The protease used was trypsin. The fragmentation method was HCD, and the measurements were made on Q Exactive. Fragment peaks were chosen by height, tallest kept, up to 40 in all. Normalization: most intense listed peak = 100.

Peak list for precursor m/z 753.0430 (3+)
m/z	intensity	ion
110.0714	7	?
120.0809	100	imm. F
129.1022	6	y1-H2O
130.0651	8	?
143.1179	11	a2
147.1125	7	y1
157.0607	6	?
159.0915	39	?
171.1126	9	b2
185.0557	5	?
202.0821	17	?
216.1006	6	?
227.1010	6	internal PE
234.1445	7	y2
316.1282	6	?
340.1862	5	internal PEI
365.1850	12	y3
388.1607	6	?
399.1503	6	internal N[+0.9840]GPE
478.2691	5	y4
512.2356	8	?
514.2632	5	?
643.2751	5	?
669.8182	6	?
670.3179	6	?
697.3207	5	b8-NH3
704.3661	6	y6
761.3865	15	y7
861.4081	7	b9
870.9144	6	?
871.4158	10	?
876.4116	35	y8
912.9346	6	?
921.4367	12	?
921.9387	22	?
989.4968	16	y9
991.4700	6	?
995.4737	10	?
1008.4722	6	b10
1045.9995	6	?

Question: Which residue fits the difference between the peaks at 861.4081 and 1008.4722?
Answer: A difference of 147.0641 is observed; it matches phenylalanine (F), residue mass 147.0684.

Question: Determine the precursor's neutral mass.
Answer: Using (m/z − 1.00728) × 3, the mass is 2256.107 Da.

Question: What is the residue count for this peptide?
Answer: 21 residues long.

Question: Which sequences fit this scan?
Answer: AVANETGAFFFLIN[+0.9840]GPEIMSK (99%)

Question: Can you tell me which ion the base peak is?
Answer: The ion imm. F accounts for m/z 120.0809: the immonium ion of phenylalanine.

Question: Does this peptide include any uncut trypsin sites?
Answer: None.

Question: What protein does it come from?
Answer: Transitional endoplasmic reticulum ATPase TER94 (TER94, Q7KN62), residues 254 to 274; it is shared, with other genes numbering 1.

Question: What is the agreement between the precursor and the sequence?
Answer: Referenced to the computed m/z of 753.0452, the error is -2.9 ppm.